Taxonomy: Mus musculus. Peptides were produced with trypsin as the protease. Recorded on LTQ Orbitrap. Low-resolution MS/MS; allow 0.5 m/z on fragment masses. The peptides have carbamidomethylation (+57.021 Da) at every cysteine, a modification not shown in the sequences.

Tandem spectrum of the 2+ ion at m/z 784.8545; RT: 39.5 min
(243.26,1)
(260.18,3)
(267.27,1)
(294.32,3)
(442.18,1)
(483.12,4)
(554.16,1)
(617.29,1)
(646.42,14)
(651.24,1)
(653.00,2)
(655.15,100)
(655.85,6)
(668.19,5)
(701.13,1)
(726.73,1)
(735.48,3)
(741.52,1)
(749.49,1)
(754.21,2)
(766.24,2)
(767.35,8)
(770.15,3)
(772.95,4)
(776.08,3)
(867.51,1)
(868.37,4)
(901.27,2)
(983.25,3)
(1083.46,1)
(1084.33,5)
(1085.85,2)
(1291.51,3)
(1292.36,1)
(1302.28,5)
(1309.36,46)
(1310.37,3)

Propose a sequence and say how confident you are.
- VCPQTDAENATDNK(+6) | confident, 99%

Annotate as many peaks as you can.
{"b2": 260.18, "y4": 483.12, "y5": 554.16, "y12-H2O^2+": 646.42, "y12^2+": 655.15, "y6": 668.19, "y13^2+": 735.48, "b7-H2O": 754.21, "y8": 868.37, "b8": 901.27, "y9": 983.25, "y10": 1084.33, "y12-H2O": 1291.51, "b12": 1302.28, "y12": 1309.36, "y12 iso1": 1310.37}

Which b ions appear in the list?
b2, b8 and b12.